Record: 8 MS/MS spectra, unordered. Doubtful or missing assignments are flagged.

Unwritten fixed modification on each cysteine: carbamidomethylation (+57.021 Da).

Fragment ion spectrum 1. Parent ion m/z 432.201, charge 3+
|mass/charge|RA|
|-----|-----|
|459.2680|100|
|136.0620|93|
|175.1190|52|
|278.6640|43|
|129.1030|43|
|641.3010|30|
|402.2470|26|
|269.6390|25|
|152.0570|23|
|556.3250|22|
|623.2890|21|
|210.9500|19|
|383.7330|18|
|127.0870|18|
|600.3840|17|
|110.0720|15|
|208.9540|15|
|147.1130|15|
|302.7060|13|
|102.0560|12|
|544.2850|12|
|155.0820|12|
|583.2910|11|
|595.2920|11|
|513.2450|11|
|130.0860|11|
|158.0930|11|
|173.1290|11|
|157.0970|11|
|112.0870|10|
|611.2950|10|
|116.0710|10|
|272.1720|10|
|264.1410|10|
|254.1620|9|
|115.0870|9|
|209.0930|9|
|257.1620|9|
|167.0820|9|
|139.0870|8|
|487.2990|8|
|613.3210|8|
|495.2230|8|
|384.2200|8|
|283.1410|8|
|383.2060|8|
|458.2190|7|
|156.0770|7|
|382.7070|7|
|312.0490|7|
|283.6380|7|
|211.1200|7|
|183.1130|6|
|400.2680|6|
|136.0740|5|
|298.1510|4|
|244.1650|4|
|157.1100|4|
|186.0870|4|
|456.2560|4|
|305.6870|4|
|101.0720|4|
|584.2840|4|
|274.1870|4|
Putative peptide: ARESS(+79.97)AGPGGAVR
Confidence: 55%
Lower-ranked matches: ARES(+79.97)SAGPGGAVR (45%)
The fragments leave the site open.
Neutral mass: 1293.581 Da
Interpreted peaks (first sequence):
| m/z | ion |
|---|---|
| 102.0560 | immonium E |
| 112.0870 | immonium R-NH3 |
| 157.1100 | y1-H2O |
| 158.0930 | y1-NH3 |
| 175.1190 | y1 |
| 186.0870 | int. GGA |
| 211.1200 | b2-NH3 |
| 257.1620 | y2-NH3 |
| 274.1870 | y2 |
| 278.6640 | y6++ |
| 283.1410 | int. AGPG |
| 402.2470 | y4 |
| 459.2680 | y5 |
| 513.2450 | b5-H3PO4 |
| 556.3250 | y6 |
| 584.2840 | b6-H3PO4 |
| 641.3010 | b7-H3PO4 |

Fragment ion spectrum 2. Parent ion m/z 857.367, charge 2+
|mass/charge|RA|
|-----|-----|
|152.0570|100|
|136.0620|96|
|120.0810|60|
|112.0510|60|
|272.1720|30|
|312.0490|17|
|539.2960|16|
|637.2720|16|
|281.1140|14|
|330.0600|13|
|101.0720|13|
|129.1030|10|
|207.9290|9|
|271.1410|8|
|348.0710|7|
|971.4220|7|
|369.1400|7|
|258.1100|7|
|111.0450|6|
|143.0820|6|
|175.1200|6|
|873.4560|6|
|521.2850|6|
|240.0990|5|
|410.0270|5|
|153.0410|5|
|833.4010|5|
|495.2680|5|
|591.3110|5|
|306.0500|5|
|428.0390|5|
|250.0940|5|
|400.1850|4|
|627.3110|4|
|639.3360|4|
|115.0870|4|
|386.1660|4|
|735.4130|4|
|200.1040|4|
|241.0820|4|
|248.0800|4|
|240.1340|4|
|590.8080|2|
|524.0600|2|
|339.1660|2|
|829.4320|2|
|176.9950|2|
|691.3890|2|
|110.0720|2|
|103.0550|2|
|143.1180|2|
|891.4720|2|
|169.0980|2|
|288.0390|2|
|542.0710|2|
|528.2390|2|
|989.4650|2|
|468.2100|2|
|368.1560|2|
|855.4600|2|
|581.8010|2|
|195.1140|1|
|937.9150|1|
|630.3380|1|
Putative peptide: AAQEQVS(+79.97)SPVPTS(+79.97)PR
Confidence: 65%
Lower-ranked matches: AAQEQVSS(+79.97)PVPTS(+79.97)PR (25%); AAQEQVS(+79.97)SPVPT(+79.97)SPR (5%)
The fragments leave the site open.
Neutral mass: 1712.719 Da
Interpreted peaks (first sequence):
| m/z | ion |
|---|---|
| 101.0720 | immonium Q |
| 115.0870 | a2 |
| 143.0820 | b2 |
| 175.1200 | y1 |
| 271.1410 | b3 |
| 272.1720 | y2 |
| 400.1850 | b4 |
| 528.2390 | b5 |
| 539.2960 | y5-H3PO4 |
| 627.3110 | b6 |
| 637.2720 | y5 |
| 735.4130 | y7-H3PO4 |
| 833.4010 | y7 |

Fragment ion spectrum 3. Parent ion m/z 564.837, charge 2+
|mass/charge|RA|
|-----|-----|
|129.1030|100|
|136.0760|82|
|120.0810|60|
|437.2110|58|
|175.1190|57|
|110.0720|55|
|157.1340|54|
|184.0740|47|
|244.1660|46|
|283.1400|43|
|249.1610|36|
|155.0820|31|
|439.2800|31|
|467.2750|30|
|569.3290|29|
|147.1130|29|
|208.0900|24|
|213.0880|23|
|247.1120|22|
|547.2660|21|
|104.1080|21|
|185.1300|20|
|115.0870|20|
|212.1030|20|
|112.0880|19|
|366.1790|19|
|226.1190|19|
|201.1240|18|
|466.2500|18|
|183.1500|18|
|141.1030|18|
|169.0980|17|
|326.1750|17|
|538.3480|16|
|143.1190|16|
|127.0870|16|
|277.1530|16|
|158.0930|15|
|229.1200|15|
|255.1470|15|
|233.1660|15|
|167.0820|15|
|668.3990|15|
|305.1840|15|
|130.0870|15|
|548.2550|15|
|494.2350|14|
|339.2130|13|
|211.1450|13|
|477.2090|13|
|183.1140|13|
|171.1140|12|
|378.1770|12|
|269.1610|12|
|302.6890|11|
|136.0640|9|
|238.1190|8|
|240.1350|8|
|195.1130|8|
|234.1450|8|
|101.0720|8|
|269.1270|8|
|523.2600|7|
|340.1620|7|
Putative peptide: AIYIVPDLPK
Confidence: 99%
Matched intensity: 26%
Neutral mass: 1127.659 Da
Interpreted peaks:
| m/z | ion |
|---|---|
| 129.1030 | y1-H2O |
| 130.0870 | y1-NH3 |
| 136.0760 | immonium Y |
| 147.1130 | y1 |
| 157.1340 | a2 |
| 185.1300 | b2 |
| 244.1660 | y2 |
| 569.3290 | y5 |
| 668.3990 | y6 |

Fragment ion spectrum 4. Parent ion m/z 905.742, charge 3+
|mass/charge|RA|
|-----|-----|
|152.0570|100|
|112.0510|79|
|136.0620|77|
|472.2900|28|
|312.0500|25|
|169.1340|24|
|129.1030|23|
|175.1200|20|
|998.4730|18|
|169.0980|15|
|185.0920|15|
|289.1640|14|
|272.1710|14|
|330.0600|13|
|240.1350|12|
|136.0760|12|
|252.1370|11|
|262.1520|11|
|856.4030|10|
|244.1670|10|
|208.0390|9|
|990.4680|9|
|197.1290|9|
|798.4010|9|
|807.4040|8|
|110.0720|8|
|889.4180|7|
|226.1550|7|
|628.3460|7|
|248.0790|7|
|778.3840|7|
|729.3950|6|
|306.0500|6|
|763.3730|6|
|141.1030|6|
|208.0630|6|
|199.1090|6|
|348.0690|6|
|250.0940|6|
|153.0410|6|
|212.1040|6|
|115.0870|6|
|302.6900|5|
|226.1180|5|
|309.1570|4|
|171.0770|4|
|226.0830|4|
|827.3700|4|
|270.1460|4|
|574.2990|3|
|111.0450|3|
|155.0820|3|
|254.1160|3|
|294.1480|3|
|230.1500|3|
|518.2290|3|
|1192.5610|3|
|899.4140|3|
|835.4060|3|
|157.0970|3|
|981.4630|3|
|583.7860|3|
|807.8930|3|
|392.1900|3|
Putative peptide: YGPGTTAHNVPAASTTTTCTSS(+79.97)PISR
Confidence: 75%
Lower-ranked matches: YGPGTTAHNVPAASTTTTCTS(+79.97)SPISR (15%)
The fragments leave the site open.
Neutral mass: 2714.204 Da
Interpreted peaks (first sequence):
| m/z | ion |
|---|---|
| 110.0720 | immonium H |
| 136.0760 | immonium Y |
| 175.1200 | y1 |
| 262.1520 | y2 |
| 472.2900 | y4 |
| 583.7860 | b12++ |
| 628.3460 | y6-H3PO4 |
| 729.3950 | y7-H3PO4 |
| 827.3700 | y7 |
| 856.4030 | b18-NH3++ |
| 889.4180 | y8-H3PO4 |
| 990.4680 | y9-H3PO4 |
| 998.4730 | b10 |
| 1192.5610 | y11-H3PO4 |

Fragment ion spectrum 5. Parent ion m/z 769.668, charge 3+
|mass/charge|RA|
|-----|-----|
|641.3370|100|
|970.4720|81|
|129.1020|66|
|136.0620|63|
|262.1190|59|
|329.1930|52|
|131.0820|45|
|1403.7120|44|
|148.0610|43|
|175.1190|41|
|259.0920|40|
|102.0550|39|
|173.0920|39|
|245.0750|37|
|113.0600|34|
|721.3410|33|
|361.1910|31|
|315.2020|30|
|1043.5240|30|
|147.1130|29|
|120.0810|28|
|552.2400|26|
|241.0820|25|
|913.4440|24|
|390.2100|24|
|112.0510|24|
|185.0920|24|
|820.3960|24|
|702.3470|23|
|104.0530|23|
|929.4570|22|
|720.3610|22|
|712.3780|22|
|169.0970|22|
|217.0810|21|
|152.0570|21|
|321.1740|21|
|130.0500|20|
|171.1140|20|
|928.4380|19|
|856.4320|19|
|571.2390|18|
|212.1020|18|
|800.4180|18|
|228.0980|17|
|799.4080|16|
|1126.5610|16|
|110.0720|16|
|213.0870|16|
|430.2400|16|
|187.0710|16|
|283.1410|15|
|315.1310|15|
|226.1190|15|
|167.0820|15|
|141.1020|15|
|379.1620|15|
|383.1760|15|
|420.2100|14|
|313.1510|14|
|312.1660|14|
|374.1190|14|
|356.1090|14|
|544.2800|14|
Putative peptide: SSASS(+79.97)PAPPMGMGVGGGSAPNTPGR
Confidence: 40%
Lower-ranked matches: SSAS(+79.97)SPAPPMGMGVGGGSAPNTPGR (25%); SS(+79.97)ASSPAPPMGMGVGGGSAPNTPGR (20%); S(+79.97)SASSPAPPMGMGVGGGSAPNTPGR (15%)
The fragments leave the site open.
Neutral mass: 2305.982 Da
Interpreted peaks (first sequence):
| m/z | ion |
|---|---|
| 104.0530 | immonium M |
| 175.1190 | y1 |
| 228.0980 | b3-H2O |
| 283.1410 | int. APN |
| 312.1660 | y3-NH3 |
| 313.1510 | int. PNT |
| 315.1310 | b4-H2O |
| 321.1740 | y6++ |
| 329.1930 | y3 |
| 383.1760 | int. PPMG |
| 420.2100 | y9-NH3++ |
| 430.2400 | y4 |
| 544.2800 | y5 |
| 571.2390 | int. PPMGMG |
| 641.3370 | y6 |
| 712.3780 | y7 |
| 799.4080 | y8 |
| 820.3960 | y18++ |
| 856.4320 | y9 |
| 913.4440 | y10 |
| 970.4720 | y11 |
| 1126.5610 | y13 |

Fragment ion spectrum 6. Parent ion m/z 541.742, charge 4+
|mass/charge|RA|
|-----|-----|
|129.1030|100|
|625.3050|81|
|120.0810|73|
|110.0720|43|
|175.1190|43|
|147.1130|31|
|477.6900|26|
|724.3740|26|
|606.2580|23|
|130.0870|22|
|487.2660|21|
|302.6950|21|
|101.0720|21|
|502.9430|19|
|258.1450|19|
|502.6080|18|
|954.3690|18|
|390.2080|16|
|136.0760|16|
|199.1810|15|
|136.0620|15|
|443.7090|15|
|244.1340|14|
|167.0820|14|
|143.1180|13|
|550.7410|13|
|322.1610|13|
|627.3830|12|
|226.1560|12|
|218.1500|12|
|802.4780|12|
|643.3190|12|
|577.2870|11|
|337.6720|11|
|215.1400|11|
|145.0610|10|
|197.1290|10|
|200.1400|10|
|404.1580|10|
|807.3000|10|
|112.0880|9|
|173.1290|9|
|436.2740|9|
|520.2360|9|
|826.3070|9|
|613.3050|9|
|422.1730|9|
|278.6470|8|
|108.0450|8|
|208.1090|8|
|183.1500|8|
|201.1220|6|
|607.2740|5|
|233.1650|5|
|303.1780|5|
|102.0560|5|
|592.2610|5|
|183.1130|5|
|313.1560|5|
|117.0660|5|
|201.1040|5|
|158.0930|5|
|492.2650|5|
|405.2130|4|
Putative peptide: SGIFSSHHDDQLVSS(+79.97)PSQR
Confidence: 90%
Lower-ranked matches: SGIFSSHHDDQLVS(+79.97)SPSQR (10%)
The fragments leave the site open.
Matched intensity: 33%
Neutral mass: 2162.939 Da
Interpreted peaks (first sequence):
| m/z | ion |
|---|---|
| 101.0720 | immonium Q |
| 110.0720 | immonium H |
| 112.0880 | immonium R-NH3 |
| 117.0660 | a2 |
| 120.0810 | immonium F |
| 145.0610 | b2 |
| 158.0930 | y1-NH3 |
| 175.1190 | y1 |
| 244.1340 | y4++ |
| 258.1450 | b3 |
| 278.6470 | y5-H3PO4++ |
| 303.1780 | y2 |
| 322.1610 | y6-H3PO4++ |
| 390.2080 | y3 |
| 405.2130 | b4 |
| 487.2660 | y4 |
| 492.2650 | y9-H3PO4++ |
| 606.2580 | b11++ |
| 643.3190 | y6-H3PO4 |

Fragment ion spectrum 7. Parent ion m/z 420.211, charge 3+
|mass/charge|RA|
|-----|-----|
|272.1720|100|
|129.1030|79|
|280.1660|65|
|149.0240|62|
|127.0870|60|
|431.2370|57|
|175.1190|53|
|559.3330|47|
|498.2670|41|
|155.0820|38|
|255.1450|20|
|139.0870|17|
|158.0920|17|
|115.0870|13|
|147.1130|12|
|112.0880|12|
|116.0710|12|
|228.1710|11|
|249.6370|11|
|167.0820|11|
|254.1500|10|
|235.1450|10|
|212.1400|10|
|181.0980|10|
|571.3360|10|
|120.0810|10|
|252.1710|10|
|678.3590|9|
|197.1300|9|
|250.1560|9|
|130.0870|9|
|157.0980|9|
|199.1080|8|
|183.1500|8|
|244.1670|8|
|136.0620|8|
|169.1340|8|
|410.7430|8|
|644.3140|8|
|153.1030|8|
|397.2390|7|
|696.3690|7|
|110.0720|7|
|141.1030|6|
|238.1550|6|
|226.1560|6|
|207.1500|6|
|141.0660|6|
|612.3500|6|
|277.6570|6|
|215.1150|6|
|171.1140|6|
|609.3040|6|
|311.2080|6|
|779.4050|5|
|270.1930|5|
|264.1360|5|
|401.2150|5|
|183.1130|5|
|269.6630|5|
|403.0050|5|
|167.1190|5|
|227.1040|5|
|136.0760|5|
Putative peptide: GPVKT(+79.97)PTPEPR
Confidence: 80%
Lower-ranked matches: GPVKTPT(+79.97)PEPR (15%)
The fragments leave the site open.
Neutral mass: 1257.611 Da
Interpreted peaks (first sequence):
| m/z | ion |
|---|---|
| 112.0880 | immonium R-NH3 |
| 127.0870 | a2 |
| 155.0820 | b2 |
| 158.0920 | y1-NH3 |
| 175.1190 | y1 |
| 183.1130 | b4-NH3++ |
| 226.1560 | a3 |
| 249.6370 | y4++ |
| 254.1500 | b3 |
| 255.1450 | y2-NH3 |
| 272.1720 | y2 |
| 401.2150 | y3 |
| 498.2670 | y4 |
| 678.3590 | y6-H2O |
| 696.3690 | y6 |
| 779.4050 | y7-H3PO4 |

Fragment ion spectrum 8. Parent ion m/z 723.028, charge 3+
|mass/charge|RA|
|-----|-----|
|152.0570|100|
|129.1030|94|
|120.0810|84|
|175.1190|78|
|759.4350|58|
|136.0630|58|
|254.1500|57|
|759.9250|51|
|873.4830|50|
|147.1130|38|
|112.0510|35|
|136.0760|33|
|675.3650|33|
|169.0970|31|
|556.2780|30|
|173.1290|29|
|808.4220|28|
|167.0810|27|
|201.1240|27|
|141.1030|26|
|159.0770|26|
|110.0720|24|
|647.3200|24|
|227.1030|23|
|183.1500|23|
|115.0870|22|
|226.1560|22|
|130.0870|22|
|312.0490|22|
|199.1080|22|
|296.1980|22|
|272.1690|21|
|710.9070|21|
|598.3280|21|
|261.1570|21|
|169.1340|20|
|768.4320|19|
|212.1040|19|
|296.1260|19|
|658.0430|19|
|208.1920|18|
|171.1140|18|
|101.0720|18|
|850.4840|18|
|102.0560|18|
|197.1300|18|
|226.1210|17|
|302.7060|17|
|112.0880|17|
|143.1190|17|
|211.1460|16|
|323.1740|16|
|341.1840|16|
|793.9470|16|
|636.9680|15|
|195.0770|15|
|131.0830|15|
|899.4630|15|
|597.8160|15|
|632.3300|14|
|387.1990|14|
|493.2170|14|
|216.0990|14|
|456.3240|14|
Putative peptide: ASLLS(+79.97)PPKPRS(+79.97)PTTALSQR
Confidence: 85%
Lower-ranked matches: something else (15%)
Matched intensity: 23%
Neutral mass: 2166.062 Da
Interpreted peaks:
| m/z | ion |
|---|---|
| 101.0720 | immonium Q |
| 112.0880 | immonium R-NH3 |
| 131.0830 | a2 |
| 159.0770 | b2 |
| 175.1190 | y1 |
| 254.1500 | b3-H2O |
| 598.3280 | y11-H3PO4++ |
| 647.3200 | y11++ |
| 710.9070 | y13-H3PO4++ |
| 759.4350 | y14-H3PO4++ |
| 808.4220 | y14++ |
| 873.4830 | y8 |

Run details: The sample comes from Neurospora crassa. Digestion of the proteins employed trypsin. Instrument: Q Exactive.